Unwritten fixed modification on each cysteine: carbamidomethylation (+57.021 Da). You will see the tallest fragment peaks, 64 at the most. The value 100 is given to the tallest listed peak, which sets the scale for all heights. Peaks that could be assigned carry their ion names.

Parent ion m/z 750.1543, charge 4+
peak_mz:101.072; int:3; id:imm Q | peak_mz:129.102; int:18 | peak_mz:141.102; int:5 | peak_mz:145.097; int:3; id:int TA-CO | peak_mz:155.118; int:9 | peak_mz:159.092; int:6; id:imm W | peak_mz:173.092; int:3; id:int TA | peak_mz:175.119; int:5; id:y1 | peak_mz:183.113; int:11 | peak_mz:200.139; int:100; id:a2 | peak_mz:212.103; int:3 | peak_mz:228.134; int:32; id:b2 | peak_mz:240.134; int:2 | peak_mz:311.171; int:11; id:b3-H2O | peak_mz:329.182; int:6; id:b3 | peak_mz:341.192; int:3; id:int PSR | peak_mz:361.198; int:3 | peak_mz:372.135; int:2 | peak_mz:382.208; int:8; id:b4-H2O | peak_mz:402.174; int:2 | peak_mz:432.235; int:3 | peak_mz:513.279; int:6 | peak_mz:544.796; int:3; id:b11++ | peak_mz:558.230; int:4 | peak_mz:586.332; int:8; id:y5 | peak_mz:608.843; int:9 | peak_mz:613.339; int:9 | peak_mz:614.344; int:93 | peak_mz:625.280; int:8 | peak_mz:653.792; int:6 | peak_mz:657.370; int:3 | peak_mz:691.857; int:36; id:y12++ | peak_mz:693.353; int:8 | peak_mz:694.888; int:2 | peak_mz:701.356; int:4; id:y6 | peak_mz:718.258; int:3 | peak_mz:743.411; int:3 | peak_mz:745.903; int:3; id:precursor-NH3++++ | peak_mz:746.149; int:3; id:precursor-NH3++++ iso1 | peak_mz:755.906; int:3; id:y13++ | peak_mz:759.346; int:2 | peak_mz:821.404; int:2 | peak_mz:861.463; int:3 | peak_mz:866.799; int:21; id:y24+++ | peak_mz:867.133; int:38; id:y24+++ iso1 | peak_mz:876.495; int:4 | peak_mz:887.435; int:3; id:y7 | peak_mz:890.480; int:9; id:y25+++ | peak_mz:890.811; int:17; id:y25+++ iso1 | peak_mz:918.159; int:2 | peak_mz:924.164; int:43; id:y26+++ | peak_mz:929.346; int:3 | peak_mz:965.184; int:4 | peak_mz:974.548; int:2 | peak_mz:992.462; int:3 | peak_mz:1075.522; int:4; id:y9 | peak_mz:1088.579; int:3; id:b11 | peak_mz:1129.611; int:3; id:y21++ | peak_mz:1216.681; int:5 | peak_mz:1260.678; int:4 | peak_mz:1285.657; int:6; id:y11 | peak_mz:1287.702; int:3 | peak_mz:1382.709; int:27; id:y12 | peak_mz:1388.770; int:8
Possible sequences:
1. NITAPSRPPPGLTGQKPPLSTWDNSPLR (prob. 90%)
Mods: none
Calculated monoisotopic mass: 2996.5832 Da
Error: +1.6 ppm
Bond coverage: 13 of 27
Protein match: Trinucleotide repeat-containing gene 6A protein (TNRC6A, Q8NDV7)
Organism: Homo sapiens
Precursor neutral mass: 2996.588 Da

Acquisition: Taxon: Homo sapiens. Conditions of this sample: strain: HEK293T; medium: DMEM with 10% fetal calf serum and 2 mM glutamine; method: Q Exactive, HCD, label-free. Digestion: trypsin. Spectra were acquired by HCD fragmentation.